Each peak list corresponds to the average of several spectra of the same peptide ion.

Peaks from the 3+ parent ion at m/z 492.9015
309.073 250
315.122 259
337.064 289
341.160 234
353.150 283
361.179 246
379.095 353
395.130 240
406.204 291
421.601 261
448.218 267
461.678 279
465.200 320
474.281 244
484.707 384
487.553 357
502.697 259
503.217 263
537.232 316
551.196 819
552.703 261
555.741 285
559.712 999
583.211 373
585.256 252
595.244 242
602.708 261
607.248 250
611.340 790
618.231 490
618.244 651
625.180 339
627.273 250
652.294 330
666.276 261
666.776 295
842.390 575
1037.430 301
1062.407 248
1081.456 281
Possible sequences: {"KYNNDC[+57.0215]AHDVIK": 0.90}
Mods: carbamidomethylation on C6; Formula: C62H97N19O21S; Theoretical neutral mass: 1475.6827 Da; Bond coverage: 5 of 11; Residues whose order the peaks leave open: K1-N3, N4-D5, C6-A7, V10-K12
What each peak is:
474.28: y4
611.34: y5
842.39: y7
406.20: b3
559.71: b9^2
666.28: y11-NH3^2
503.22: b4-NH3
618.24: b5-NH3
551.20: b9-NH3^2
666.78: y11-NH3^2 isotope

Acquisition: Species sampled: Zea mays. Fragmentation method: CID.